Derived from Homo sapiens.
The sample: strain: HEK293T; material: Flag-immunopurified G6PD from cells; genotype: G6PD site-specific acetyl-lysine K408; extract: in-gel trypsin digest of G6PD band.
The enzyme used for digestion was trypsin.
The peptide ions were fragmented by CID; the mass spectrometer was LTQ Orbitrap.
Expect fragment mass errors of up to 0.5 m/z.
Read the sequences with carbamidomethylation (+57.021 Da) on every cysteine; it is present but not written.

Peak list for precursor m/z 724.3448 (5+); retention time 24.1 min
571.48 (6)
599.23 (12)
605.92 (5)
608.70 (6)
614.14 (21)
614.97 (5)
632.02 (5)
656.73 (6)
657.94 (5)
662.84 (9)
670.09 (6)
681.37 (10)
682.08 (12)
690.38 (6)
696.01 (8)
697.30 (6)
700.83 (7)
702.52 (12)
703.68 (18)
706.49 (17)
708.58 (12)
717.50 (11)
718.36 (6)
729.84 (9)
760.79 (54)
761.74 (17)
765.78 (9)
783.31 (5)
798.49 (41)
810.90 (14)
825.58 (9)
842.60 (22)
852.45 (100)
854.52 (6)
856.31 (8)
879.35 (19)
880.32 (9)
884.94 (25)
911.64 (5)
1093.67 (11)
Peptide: unidentified
Neutral mass: 3616.688 Da